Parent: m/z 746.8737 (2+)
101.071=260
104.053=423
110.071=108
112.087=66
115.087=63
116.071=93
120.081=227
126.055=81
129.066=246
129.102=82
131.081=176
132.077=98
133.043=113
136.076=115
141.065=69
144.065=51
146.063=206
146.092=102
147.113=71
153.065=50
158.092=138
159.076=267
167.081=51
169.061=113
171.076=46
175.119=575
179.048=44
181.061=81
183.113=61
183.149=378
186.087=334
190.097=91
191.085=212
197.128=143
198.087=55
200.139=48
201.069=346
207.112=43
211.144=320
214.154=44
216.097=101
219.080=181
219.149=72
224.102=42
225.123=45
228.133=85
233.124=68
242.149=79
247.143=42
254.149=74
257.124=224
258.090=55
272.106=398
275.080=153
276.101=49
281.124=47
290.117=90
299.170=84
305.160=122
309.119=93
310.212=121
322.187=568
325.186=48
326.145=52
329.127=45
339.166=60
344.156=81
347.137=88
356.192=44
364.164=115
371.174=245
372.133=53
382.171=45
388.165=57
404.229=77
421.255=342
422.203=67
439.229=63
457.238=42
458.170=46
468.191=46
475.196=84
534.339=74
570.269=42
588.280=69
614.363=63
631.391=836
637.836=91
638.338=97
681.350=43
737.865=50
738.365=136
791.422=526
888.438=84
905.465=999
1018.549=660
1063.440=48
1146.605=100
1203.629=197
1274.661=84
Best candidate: MSAGQLNC[Carbamidomethyl]PIVFR (0.99)
Precursor mass error: +0.1 ppm
Measured neutral mass: 1491.733 Da
Peptide ends: one end was not made by the enzyme
Order not fixed by the main ion series: none
Fragment matches:
y7	905.47
y5	631.39
y8	1018.55
y1	175.12
y2	322.19
y6	791.42
imm. M	104.05
b3-H2O	272.11
int(PI-CO)	183.15
b2-H2O	201.07
y3	421.26
int(GQ)	186.09
int(PI)	211.14
int(SA)	159.08
imm. Q	101.07
int(AG)	129.07
int(C[Carbamidomethyl]PI)	371.17
imm. F	120.08
int(AGQ)	257.12
a2	191.09
y10	1203.63
b2	219.08
int(SA-CO)	131.08
int(NC[Carbamidomethyl])	275.08
y1-NH3	158.09
p-NH3 2+	738.37
y2-NH3	305.16
int(PIV)	310.21
imm. C(cam)	133.04
int(SAG)	216.10
y9	1146.61
y11 2+ isotope	638.34
y11 2+	637.84
b3	290.12
b4	347.14
int(LN)	228.13
y11	1274.66
y7-NH3	888.44
b5	475.20
int(GQL)	299.17
int(SAGQ)	344.16
int(QL)	242.15
y3-NH3	404.23
y4	534.34
int(VF-CO)	219.15
int(SA-H2O)	141.07
b6	588.28
imm. R-NH3	112.09
y5-NH3	614.36
int(LNC[Carbamidomethyl])	388.17
int(C[Carbamidomethyl]P)	258.09
int(SAG-H2O)	198.09
int(NC[Carbamidomethyl]P)	372.13
p-H2O 2+	737.87
int(LN-CO)	200.14
b5-NH3	458.17
b4-H2O	329.13
int(QLN)	356.19
int(QL-CO)	214.15
y12 2+	681.35
b6-H2O	570.27
int(VF)	247.14

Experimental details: Sample: Brugia malayi. Worm lysis in SDS/DTT, FASP trypsin digestion, optional Fbs1-GYR N-glycopeptide enrichment, PNGase F deglycosylation in 18O water; nanoLC C18 (Aurora 25 cm) 180 min gradient, Q Exactive, top-10 stepped-energy HCD, technical triplicates. Conditions of this sample: material: microfilariae; time: microfilariae; treatment: PNGase F deglycosylation in 18O water; extract: total tryptic peptides (no enrichment). The protease used was trypsin. Measured on Q Exactive (HCD).